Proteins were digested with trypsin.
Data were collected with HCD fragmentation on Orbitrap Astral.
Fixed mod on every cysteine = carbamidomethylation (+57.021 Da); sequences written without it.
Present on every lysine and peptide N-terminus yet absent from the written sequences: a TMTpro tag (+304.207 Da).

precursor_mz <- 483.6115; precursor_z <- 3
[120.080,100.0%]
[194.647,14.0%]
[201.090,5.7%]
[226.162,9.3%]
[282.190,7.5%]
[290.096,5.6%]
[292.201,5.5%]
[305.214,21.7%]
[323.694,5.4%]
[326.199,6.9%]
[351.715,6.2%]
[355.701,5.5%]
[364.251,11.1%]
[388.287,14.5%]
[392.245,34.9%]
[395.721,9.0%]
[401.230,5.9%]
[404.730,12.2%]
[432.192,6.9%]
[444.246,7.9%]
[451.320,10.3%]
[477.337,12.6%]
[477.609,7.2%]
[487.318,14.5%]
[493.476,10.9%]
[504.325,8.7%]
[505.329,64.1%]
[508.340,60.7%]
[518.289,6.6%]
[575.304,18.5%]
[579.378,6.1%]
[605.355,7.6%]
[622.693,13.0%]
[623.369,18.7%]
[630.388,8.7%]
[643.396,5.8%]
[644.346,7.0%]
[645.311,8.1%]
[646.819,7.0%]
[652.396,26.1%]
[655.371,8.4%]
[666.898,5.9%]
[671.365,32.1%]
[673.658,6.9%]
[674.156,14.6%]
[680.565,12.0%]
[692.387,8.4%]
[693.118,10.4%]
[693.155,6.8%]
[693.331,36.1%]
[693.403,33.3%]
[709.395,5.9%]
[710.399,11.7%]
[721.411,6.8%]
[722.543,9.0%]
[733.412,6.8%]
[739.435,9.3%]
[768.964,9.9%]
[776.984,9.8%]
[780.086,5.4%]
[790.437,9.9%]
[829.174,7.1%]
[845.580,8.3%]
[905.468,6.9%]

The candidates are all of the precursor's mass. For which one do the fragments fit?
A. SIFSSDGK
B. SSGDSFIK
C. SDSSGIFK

A - SIFSSDGK. How many b and y ions match? 10 for A, 3 for B and 3 for C.

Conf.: confident
Fragment annotation: {"120.080": "imm(F)", "226.162": "y1++", "290.096": "int. SSD", "305.214": "cleaved tag", "355.701": "y4++", "364.251": "a1", "392.245": "b1", "451.320": "y1", "477.337": "a2", "477.609": "precursor-H2O+++", "487.318": "b2-H2O", "505.329": "b2", "508.340": "y2", "605.355": "y3-H2O", "623.369": "y3", "652.396": "b3", "692.387": "y4-H2O", "710.399": "y4", "721.411": "b4-H2O", "739.435": "b4"}